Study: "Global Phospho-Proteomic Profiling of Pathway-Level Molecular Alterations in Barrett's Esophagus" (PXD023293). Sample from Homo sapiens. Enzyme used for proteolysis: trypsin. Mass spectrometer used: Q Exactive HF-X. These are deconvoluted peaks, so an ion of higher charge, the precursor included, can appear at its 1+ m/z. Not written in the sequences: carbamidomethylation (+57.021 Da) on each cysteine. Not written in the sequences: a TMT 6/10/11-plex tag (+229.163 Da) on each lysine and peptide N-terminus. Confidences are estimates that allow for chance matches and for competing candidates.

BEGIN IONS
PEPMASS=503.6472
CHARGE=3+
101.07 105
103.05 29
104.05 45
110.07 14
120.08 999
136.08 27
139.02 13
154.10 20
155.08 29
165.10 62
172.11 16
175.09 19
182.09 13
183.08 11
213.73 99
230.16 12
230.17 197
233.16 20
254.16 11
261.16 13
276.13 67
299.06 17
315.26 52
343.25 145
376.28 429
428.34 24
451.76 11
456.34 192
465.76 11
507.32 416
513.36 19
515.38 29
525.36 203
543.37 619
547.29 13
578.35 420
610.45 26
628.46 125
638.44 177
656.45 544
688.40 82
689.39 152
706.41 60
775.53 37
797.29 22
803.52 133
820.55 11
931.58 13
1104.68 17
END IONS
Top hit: LISLFQAMK
Posterior probability: 0.99
Other contenders: none
Chemical formula: C65[13C]8H123N13[15N]2O16S | Calculated monoisotopic mass: 1507.9202 Da | Precursor mass error: -0.3 ppm | Backbone bonds with an ion: 8 of 8 | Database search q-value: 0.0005 | Source protein: Plectin (PLEC, Q15149) | Protein positions: 4159-4167 | Organism: Homo sapiens | Measured neutral mass: 1507.920 Da
Fragment annotation: 376.28 y1, 507.32 y2, 254.16 y2^2, 578.35 y3, 706.41 y4, 343.25 b1, 456.34 b2, 543.37 b3, 656.45 b4, 803.52 b5, 931.58 b6, 688.40 y4-18, 689.39 y4-17, 525.36 b3-18, 638.44 b4-18, 315.26 a1, 428.34 a2, 515.38 a3, 628.46 a4, 775.53 a5, 233.16 int LF-28, 261.16 int LF, 276.13 int FQ, 101.07 imm. Q, 104.05 imm. M, 120.08 imm. F, 230.17 tag ion